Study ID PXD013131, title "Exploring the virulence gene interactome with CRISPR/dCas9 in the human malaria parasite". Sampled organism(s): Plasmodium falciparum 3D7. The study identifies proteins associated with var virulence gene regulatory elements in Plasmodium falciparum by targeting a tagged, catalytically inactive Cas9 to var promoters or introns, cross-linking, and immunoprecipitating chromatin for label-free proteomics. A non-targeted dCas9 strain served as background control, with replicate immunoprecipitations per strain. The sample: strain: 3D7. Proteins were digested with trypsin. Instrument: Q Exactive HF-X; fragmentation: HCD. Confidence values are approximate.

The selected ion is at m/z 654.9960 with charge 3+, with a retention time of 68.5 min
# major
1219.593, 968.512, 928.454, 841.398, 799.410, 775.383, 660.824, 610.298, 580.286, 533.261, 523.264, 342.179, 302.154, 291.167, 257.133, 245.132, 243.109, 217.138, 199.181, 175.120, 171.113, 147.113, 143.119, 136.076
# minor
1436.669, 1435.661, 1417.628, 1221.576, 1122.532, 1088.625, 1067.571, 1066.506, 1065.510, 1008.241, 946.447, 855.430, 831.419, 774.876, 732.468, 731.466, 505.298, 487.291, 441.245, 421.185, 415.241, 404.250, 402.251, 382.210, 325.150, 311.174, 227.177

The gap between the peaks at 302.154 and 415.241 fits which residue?
A gap of 113.087 fits leucine or isoleucine (L/I), residue mass 113.084.

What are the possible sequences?
  GIMIIDTPGHESFYNLR	confident, 99%

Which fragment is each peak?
[(136.076, "immonium Y"), (143.119, "a2"), (171.113, "b2"), (175.120, "y1"), (199.181, "internal-II-CO"), (217.138, "internal-IM-CO"), (227.177, "internal-II"), (245.132, "internal-IM"), (302.154, "b3"), (402.251, "y3"), (415.241, "b4"), (421.185, "internal-PGHE"), (533.261, "y8 2+"), (610.298, "y10 2+"), (660.824, "y11 2+"), (774.876, "y13 2+"), (775.383, "y13 2+ isotope"), (799.410, "y6"), (831.419, "y14 2+"), (928.454, "y7"), (1065.510, "y8"), (1066.506, "y8 isotope"), (1122.532, "y9"), (1219.593, "y10"), (1435.661, "y12"), (1436.669, "y12 isotope")]

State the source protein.
Eukaryotic translation initiation factor 5B (PF3D7_0607000, C6KSR8), residues 457 to 473.

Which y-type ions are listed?
y1, y3, y6, y7, y8, y9, y10, y11, y12, y13 and y14.

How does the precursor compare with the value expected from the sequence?
The calculated m/z comes out at 654.9963, for an error of -0.4 ppm.